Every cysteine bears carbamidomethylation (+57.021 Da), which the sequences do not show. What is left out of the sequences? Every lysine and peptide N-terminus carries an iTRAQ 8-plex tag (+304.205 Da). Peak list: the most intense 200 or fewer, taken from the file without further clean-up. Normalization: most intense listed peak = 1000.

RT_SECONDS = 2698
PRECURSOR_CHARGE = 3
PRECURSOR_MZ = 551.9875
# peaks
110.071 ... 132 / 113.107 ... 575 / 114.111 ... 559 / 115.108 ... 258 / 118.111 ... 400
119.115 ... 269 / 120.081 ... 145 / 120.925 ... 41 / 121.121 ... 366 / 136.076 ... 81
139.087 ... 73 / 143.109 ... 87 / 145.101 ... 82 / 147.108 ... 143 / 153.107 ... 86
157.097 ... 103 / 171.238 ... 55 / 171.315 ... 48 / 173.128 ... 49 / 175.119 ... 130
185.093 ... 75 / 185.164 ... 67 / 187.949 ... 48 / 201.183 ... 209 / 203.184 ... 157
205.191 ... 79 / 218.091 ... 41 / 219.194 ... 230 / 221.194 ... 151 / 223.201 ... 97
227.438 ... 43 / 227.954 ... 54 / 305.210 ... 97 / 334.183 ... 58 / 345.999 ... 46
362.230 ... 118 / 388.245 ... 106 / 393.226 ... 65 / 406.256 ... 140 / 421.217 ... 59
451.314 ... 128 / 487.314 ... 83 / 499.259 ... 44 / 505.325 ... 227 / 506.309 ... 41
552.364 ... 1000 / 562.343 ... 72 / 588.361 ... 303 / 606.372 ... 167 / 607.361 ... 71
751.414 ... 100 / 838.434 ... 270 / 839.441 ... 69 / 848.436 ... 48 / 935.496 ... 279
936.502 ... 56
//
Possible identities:
1. TVTIPSGSTLAFR (0.99)
Modified residues: only the fixed ones | Elemental formula: C67[13C]7H124N19[15N]O22 | Calculated mass: 1652.9404 Da | Share of listed intensity explained: 52% | Bonds covered: 10 of 12 | Observed mass: 1652.941 Da | Order not shown by the fragments: G7-S8, A11-F12
What each peak is:
mz,ion
175.119,y1
393.226,y3
506.309,y4
607.361,y5
751.414,y7
838.434,y8
935.496,y9
406.256,b1
505.325,b2
606.372,b3
487.314,b2-H2O
588.361,b3-H2O
113.107,reporter
114.111,reporter
115.108,reporter
118.111,reporter
119.115,reporter
121.121,reporter
839.441,y8 13C
936.502,y9 13C

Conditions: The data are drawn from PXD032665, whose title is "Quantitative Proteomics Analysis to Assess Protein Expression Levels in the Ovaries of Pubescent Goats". Sample organism: Capra hircus. Experimental condition: strain: Anhui white goat; material: ovary; itraq mix: prepubertal and pubertal ovaries. Peptides were produced with trypsin as the protease. Note that the instrument was Q Exactive HF.